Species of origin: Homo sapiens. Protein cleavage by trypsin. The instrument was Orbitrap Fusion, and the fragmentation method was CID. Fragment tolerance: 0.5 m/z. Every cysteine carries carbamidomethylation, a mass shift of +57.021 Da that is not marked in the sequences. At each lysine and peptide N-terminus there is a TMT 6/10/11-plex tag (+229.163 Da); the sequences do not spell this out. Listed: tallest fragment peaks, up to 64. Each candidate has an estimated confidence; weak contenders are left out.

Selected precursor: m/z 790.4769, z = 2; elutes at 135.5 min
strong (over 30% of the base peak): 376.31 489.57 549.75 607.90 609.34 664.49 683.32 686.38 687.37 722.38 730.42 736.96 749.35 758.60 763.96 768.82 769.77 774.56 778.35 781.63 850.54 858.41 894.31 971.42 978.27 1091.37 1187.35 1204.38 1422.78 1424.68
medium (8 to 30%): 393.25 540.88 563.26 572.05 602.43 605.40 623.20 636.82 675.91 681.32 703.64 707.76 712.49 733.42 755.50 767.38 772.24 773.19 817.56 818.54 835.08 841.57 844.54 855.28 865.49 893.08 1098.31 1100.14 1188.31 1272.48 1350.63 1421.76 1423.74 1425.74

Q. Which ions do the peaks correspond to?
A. 376.31 y1; 602.43 y3; 730.42 y4; 858.41 y5; 971.42 y6; 393.25 b1; 609.34 b3; 722.38 b4; 850.54 b5; 978.27 b6; 1091.37 b7; 841.57 y5-NH3; 781.63 precursor-H2O^2+

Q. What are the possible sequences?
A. YSEIQQLLK 99%

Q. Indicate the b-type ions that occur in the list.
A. b1, b3, b4, b5, b6 and b7.

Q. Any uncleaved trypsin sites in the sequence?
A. The peptide contains none.

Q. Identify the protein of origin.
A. Zinc finger FYVE domain-containing protein 26 (ZFYVE26, Q68DK2), residues 2419 to 2427.